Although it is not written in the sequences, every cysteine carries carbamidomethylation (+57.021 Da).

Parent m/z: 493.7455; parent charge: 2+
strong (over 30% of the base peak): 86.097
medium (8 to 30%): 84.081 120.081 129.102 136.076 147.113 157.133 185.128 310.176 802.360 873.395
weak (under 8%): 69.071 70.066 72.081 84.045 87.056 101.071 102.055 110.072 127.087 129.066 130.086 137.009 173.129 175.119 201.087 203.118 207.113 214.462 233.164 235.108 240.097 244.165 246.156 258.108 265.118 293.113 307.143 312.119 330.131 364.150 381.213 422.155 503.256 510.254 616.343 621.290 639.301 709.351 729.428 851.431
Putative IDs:
* IAYEEAYK 0.99
Molecular formula: C46H67N9O15; Calculated monoisotopic mass: 985.4757 Da; Matched intensity: 75%; Cleavages seen: 7 of 7; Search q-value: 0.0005; Protein: 14-3-3 domain-containing protein (DPMN_062437, A0A9D4C8W1); Neutral mass: 985.476 Da; Stretches of unproven order: none
Identified fragments: [(147.113, "y1+"), (310.176, "y2+"), (381.213, "y3+"), (510.254, "y4+"), (639.301, "y5+"), (802.360, "y6+"), (873.395, "y7+"), (185.128, "b2+"), (129.102, "y1-H2O+"), (130.086, "y1-NH3+"), (621.290, "y5-H2O+"), (157.133, "a2+"), (201.087, "internal EA"), (207.113, "internal AY-CO"), (235.108, "internal AY"), (265.118, "internal YE-CO"), (293.113, "internal YE"), (312.119, "internal EEA-H2O"), (330.131, "internal EEA"), (364.150, "internal AYE"), (422.155, "internal YEE"), (84.045, "imm(E-H2O)"), (84.081, "imm(K-NH3)"), (86.097, "imm(L/I)"), (102.055, "imm(E)"), (136.076, "imm(Y)")]

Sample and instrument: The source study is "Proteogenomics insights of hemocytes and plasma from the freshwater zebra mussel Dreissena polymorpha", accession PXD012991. This sample is of Dreissena polymorpha origin. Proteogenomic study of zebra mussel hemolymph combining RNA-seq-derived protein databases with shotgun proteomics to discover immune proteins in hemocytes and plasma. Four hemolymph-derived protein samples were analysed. Proteins run briefly into SDS-PAGE, excised as a single band, trypsin digested; peptides analysed by LC-MS/MS on a Q Exactive HF. The proteins were cleaved with trypsin.